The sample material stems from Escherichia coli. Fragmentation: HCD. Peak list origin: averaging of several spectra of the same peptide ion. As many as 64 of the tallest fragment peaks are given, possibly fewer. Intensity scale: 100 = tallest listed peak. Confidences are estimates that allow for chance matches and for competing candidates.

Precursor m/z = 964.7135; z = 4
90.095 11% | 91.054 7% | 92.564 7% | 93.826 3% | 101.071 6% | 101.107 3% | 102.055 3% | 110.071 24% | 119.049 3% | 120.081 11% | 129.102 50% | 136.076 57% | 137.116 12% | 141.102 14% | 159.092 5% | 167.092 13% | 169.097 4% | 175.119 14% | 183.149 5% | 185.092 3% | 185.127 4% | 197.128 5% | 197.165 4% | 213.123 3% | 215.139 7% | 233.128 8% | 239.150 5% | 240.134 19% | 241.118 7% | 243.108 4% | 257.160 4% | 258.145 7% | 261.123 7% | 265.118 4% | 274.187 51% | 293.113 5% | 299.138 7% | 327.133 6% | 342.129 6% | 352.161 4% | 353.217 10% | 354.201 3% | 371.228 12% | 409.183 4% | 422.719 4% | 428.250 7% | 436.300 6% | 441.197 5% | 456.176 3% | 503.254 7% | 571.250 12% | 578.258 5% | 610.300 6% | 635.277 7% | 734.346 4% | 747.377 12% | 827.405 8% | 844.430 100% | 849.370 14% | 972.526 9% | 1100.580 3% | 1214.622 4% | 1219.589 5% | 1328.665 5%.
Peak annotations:
101.071 imm. Q
101.107 a1
102.055 imm. E
110.071 imm. H
120.081 imm. F
136.076 imm. Y
175.119 y1
233.128 internal-PY-CO
240.134 b2-H2O
241.118 b2-NH3
243.108 internal-NQ
257.160 y2-NH3
258.145 b2
261.123 internal-PY
265.118 internal-TY
274.187 y2
293.113 internal-YE
299.138 internal-YY-CO
327.133 internal-YY
342.129 internal-PDE
352.161 internal-HVD
353.217 b3-H2O
354.201 b3-NH3
371.228 b3
422.719 y7++
441.197 internal-PDEV
456.176 internal-YYE
503.254 y4
571.250 internal-PPFND
578.258 internal-PDEVH
635.277 internal-PYLC(cam)T
747.377 y6
827.405 y7-NH3
844.430 y7
972.526 y8
1100.580 y9
1214.622 y10
1328.665 y11
Candidate peptides:
#1 KEIPDEVHVDPYLC(cam)TYYYEINNQKPPFNDVR: high
PTMs: carbamidomethylation on C14
Explained intensity: 69%
Bond coverage: 11 of 30
Source protein: Periplasmic oligopeptide-binding protein OppA (oppA, P23843)
Protein's organism: Escherichia coli